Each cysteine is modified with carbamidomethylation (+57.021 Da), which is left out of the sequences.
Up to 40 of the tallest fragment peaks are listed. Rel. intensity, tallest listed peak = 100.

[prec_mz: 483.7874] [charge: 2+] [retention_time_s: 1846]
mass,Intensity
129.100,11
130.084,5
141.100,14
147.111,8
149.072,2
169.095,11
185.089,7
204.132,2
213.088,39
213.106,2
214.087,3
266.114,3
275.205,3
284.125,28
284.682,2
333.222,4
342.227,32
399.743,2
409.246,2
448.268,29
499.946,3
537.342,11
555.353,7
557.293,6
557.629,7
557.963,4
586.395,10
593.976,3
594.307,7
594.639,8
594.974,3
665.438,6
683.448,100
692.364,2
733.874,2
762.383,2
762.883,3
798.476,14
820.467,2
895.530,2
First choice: APDPPTLKK (high, 99%)
Modified residues: none
Formula: C44H75N11O13
Matched intensity: 73%
Cleavages seen: 6 of 8
Species: Homo sapiens
Precursor neutral mass: 965.560 Da
Residues the ladder does not order: P5-L7
Peak identities:
- 147.11: y1
- 586.40: y5
- 683.45: y6
- 342.23: y6 2+
- 798.48: y7
- 399.74: y7 2+
- 895.53: y8
- 448.27: y8 2+
- 284.13: b3
- 692.36: b7
- 820.47: b8
- 130.08: y1-NH3
- 665.44: y6-H2O
- 333.22: y6-H2O 2+
- 266.11: b3-H2O
- 213.09: PD internal
- 409.25: PPTL internal
- 537.34: PPTLK internal

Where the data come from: Sample origin: Homo sapiens. Peptides were produced with trypsin as the protease. The peptide ions were fragmented by HCD.